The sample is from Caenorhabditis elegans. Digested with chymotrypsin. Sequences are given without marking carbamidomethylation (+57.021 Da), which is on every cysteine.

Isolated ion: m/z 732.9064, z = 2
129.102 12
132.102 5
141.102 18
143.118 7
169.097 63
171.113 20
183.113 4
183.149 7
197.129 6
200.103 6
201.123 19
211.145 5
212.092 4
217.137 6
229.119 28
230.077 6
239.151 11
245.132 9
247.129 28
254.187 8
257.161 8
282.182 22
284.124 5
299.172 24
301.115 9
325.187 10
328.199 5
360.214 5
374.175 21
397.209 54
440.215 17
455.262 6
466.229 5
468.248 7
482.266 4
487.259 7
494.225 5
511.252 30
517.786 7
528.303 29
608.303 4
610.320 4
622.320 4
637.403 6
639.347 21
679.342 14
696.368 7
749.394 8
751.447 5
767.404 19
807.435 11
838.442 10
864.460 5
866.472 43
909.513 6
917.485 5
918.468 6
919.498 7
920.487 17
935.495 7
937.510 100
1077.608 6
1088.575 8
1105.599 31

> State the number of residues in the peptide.
Its length is 14 residues.

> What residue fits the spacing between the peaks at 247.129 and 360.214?
Spacing 113.085 -> leucine or isoleucine (L/I), residue mass 113.084.

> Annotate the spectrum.
132.102 [y_1 +L]; 247.129 [y_2 +D]; 360.214 [y_3 +I]; 528.303 [y_5 +PA]; 171.113 [b_2 +VA]; 299.172 [b_3 +Q]; 637.403 [b_6 +KPI]; 751.447 [b_7 +N]; 866.472 [b_8 +D]; 937.510 [b_9 +A]; 517.786 [b_10 2+ +P]; 1105.599 [b_11 +A]; 229.119 [y_2-H2O]; 639.347 [y_12-NH3 2+]; 919.498 [b_9-H2O]; 920.487 [b_9-NH3]; 1088.575 [b_11-NH3]; 143.118 [a_2]; 909.513 [a_9]; 1077.608 [a_11]; 141.102 [internal-AP-CO]; 169.097 [internal-AP]; 183.149 [internal-PI-CO]; 200.103 [internal-AQ]; 211.145 [internal-PI]; 230.077 [internal-ND]; 257.161 [internal-QK]; 282.182 [internal-PAI]; 284.124 [internal-DAP]; 301.115 [internal-NDA]; 325.187 [internal-PIN]; 328.199 [internal-AQK]; 397.209 [internal-PAID]; 440.215 [internal-PIND]; 511.252 [internal-PINDA]; 608.303 [internal-PINDAP]

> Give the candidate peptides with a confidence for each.
VAQKPINDAPAIDL
Confidence: firm, 99%

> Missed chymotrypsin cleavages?
No.

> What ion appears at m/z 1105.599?
m/z 1105.599 = b_11; the first 11 residues (VAQKPINDAPA), charge 1+.

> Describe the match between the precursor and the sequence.
Computed m/z 732.9065, giving -0.1 ppm error.

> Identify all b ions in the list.
b2, b3, b6, b7, b8, b9, b10 and b11.